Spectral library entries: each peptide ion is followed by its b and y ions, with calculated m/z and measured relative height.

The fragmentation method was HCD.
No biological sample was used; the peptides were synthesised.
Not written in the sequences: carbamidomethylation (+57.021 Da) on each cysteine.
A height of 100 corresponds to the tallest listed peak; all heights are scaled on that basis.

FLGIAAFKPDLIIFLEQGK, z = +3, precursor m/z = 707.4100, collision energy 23
m/z = 147.113 int = 5 id = y1
m/z = 204.134 int = 4 id = y2
m/z = 261.160 int = 45 id = b2
m/z = 318.181 int = 34 id = b3
m/z = 332.193 int = 5 id = y3
m/z = 361.198 int = 5 id = y6++
m/z = 417.740 int = 14 id = y7++
m/z = 431.265 int = 16 id = b4
m/z = 461.235 int = 11 id = y4
m/z = 502.302 int = 12 id = b5
m/z = 573.340 int = 8 id = b6
m/z = 574.320 int = 18 id = y5
m/z = 587.337 int = 10 id = b11++
m/z = 588.337 int = 6 id = y10++
m/z = 636.864 int = 3 id = y11++
m/z = 643.879 int = 15 id = b12++
m/z = 700.911 int = 13 id = y12++
m/z = 720.408 int = 10 id = b7
m/z = 721.388 int = 45 id = y6
m/z = 773.955 int = 6 id = b14++
m/z = 774.445 int = 17 id = y13++
m/z = 809.964 int = 30 id = y14++
m/z = 834.472 int = 31 id = y7
m/z = 845.482 int = 88 id = y15++
m/z = 902.024 int = 11 id = y16++
m/z = 930.535 int = 100 id = y17++
m/z = 987.077 int = 6 id = y18++
m/z = 1173.667 int = 10 id = b11
m/z = 1272.720 int = 7 id = y11
m/z = 1286.751 int = 10 id = b12

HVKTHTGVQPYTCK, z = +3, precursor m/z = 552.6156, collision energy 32
m/z = 147.113 int = 62 id = y1
m/z = 237.135 int = 45 id = b2
m/z = 307.143 int = 48 id = y2
m/z = 352.696 int = 22 id = b6++
m/z = 408.191 int = 28 id = y3
m/z = 430.741 int = 44 id = b8++
m/z = 494.770 int = 72 id = b9++
m/z = 571.254 int = 20 id = y4
m/z = 595.785 int = 22 id = y10++
m/z = 603.336 int = 20 id = b5
m/z = 668.307 int = 100 id = y5
m/z = 710.356 int = 32 id = y12++
m/z = 755.367 int = 26 id = b13++
m/z = 860.474 int = 18 id = b8
m/z = 952.456 int = 22 id = y8

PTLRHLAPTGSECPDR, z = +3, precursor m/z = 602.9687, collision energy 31
m/z = 175.119 int = 15 id = y1
m/z = 199.108 int = 12 id = b2
m/z = 303.180 int = 12 id = b5++
m/z = 359.722 int = 37 id = b6++
m/z = 387.199 int = 12 id = y3
m/z = 395.240 int = 64 id = b7++
m/z = 443.767 int = 5 id = b8++
m/z = 461.190 int = 1 id = y8++
m/z = 468.293 int = 8 id = b4
m/z = 494.290 int = 3 id = b9++
m/z = 509.717 int = 77 id = y9++
m/z = 522.801 int = 1 id = b10++
m/z = 545.235 int = 4 id = y10++
m/z = 547.229 int = 21 id = y4
m/z = 566.317 int = 1 id = b11++
m/z = 605.352 int = 34 id = b5
m/z = 630.838 int = 1 id = b12++
m/z = 676.272 int = 9 id = y5
m/z = 718.436 int = 19 id = b6
m/z = 748.357 int = 4 id = y13++
m/z = 763.304 int = 12 id = y6
m/z = 789.473 int = 100 id = b7
m/z = 804.899 int = 15 id = y14++
m/z = 820.325 int = 52 id = y7
m/z = 855.423 int = 20 id = y15++
m/z = 921.373 int = 46 id = y8
m/z = 987.573 int = 1 id = b9
m/z = 1018.426 int = 68 id = y9
m/z = 1089.463 int = 9 id = y10

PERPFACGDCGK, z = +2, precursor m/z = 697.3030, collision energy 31
m/z = 147.113 int = 24 id = y1
m/z = 204.134 int = 42 id = y2
m/z = 227.103 int = 9 id = b2
m/z = 364.165 int = 100 id = y3
m/z = 383.204 int = 46 id = b3
m/z = 429.700 int = 2 id = b7++
m/z = 458.211 int = 4 id = b8++
m/z = 479.192 int = 5 id = y4
m/z = 480.257 int = 1 id = b4
m/z = 506.205 int = 2 id = y9++
m/z = 515.724 int = 13 id = b9++
m/z = 536.213 int = 19 id = y5
m/z = 584.255 int = 28 id = y10++
m/z = 595.740 int = 8 id = b10++
m/z = 624.250 int = 5 id = b11++
m/z = 627.325 int = 13 id = b5
m/z = 648.777 int = 7 id = y11++
m/z = 696.244 int = 19 id = y6
m/z = 698.362 int = 22 id = b6
m/z = 858.393 int = 11 id = b7
m/z = 914.349 int = 1 id = y8
m/z = 915.414 int = 9 id = b8
m/z = 1011.402 int = 43 id = y9
m/z = 1030.441 int = 99 id = b9
m/z = 1167.503 int = 4 id = y10
m/z = 1190.472 int = 12 id = b10
m/z = 1247.493 int = 22 id = b11
m/z = 1296.546 int = 2 id = y11

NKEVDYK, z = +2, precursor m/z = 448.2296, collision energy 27
m/z = 147.113 int = 14 id = y1
m/z = 243.145 int = 10 id = b2
m/z = 310.176 int = 100 id = y2
m/z = 327.161 int = 1 id = y5++
m/z = 372.188 int = 10 id = b3
m/z = 391.208 int = 10 id = y6++
m/z = 425.203 int = 5 id = y3
m/z = 471.256 int = 4 id = b4
m/z = 524.271 int = 10 id = y4
m/z = 586.283 int = 44 id = b5
m/z = 653.314 int = 36 id = y5
m/z = 749.346 int = 4 id = b6
m/z = 781.409 int = 4 id = y6